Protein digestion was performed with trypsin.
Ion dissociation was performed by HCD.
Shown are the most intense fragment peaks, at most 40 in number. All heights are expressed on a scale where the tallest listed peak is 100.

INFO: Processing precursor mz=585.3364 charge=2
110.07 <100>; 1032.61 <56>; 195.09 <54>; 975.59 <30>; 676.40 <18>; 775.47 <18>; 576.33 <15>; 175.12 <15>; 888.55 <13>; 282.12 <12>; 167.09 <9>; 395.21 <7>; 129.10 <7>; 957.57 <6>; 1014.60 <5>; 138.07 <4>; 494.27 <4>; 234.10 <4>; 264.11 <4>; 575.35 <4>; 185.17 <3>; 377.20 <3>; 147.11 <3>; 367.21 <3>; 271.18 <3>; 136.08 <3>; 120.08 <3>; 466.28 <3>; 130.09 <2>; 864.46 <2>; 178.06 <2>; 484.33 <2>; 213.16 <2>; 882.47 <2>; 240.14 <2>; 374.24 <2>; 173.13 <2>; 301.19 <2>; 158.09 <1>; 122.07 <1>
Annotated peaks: [(110.07, "Imm-H"), (158.09, "y1-NH3"), (167.09, "a2"), (175.12, "y1"), (185.17, "int(LV-CO)"), (195.09, "b2"), (213.16, "int(LV)"), (264.11, "b3-H2O"), (271.18, "y2-NH3"), (282.12, "b3"), (367.21, "a4"), (377.20, "b4-H2O"), (395.21, "b4"), (466.28, "a5"), (494.27, "b5"), (575.35, "y5"), (576.33, "prec-H2O^2+"), (676.40, "y6"), (775.47, "y7"), (864.46, "b9-H2O"), (882.47, "b9"), (888.55, "y8"), (957.57, "y9-H2O"), (975.59, "y9"), (1014.60, "y10-H2O"), (1032.61, "y10")]
Peptide: HGSLVTSSLIR, 99%
Mods: none; Elemental formula: C50H88N16O16; Monoisotopic mass: 1168.6564 Da; Mass error: +1.6 ppm; Bonds covered: 8 of 10; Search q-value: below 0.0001; Observed mass: 1168.658 Da; Order taken from the database: S7-L9